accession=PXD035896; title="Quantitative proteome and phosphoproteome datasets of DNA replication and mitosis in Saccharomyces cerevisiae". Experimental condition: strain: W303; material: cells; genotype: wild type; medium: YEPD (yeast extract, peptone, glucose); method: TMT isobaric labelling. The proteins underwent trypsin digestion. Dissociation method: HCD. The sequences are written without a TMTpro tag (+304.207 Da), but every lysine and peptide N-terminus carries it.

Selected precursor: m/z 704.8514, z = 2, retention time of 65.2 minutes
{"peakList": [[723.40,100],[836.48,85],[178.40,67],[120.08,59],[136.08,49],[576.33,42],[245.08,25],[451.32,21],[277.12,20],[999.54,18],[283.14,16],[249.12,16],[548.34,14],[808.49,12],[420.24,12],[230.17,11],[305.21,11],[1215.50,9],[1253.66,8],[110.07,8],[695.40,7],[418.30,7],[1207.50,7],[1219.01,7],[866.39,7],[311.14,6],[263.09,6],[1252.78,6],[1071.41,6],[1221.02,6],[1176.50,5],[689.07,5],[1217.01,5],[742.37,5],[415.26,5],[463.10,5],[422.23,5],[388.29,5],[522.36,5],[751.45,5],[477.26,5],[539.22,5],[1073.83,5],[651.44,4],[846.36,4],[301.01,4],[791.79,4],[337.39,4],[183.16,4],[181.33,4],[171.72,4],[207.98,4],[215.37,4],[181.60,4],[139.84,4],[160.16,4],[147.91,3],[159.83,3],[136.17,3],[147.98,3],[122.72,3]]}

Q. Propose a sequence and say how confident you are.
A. DGVFLYFED
Estimated confidence: 99%

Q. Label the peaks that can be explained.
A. 120.08 imm. F; 136.08 imm. Y; 245.08 y2-H2O; 249.12 int FE-CO; 263.09 y2; 277.12 int FE; 283.14 int YF-CO; 305.21 intact tag; 311.14 int YF; 420.24 b1; 477.26 b2; 548.34 a3; 576.33 b3; 695.40 a4; 723.40 b4; 808.49 a5; 836.48 b5; 999.54 b6

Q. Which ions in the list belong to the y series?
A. y2.

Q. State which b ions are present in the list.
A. b1, b2, b3, b4, b5 and b6.